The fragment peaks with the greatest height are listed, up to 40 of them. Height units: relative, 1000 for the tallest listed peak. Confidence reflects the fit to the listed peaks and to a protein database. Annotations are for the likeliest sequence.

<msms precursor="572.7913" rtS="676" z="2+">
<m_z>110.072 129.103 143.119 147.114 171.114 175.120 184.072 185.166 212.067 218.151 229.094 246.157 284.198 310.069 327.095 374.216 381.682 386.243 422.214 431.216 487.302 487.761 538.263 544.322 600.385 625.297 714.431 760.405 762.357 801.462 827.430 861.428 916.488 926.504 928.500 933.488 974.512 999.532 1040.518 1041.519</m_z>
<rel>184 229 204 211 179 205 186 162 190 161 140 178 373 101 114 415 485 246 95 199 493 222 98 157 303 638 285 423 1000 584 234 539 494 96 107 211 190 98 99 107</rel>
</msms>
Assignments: 175.120 -> y1, 212.067 -> b2-NH3, 229.094 -> b2, 246.157 -> y2, 327.095 -> b3-NH3, 374.216 -> y3, 487.302 -> y4, 600.385 -> y5, 714.431 -> y6, 801.462 -> y7, 916.488 -> y8
Top hit: NNDSNLIQAR (99%)
Modified residues: none; Molecular formula: C45H77N17O18; Theoretical neutral mass: 1143.5632 Da; Precursor error: +4.2 ppm; Matched intensity: 32%; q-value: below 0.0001; Species: Acididesulfobacillus acetoxydans; Measured neutral mass: 1143.568 Da
Probable co-eluting peptide: VIFERDPAAK (2+, m/z 573.32): 147.114 -> y1, 218.151 -> y2, 386.243 -> y4, 760.405 -> b6, 933.488 -> y8, 999.532 -> b9

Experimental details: This one is from Acididesulfobacillus acetoxydans. The sample: strain: DSM 29876; material: cells; medium: anoxic basal medium with glycerol and yeast extract; time: mid-exponential phase; treatment: nitrate as electron acceptor (20 mM nitrate). Proteolysis was carried out with trypsin. Instrument: Orbitrap Exploris 480 (fragmentation by HCD).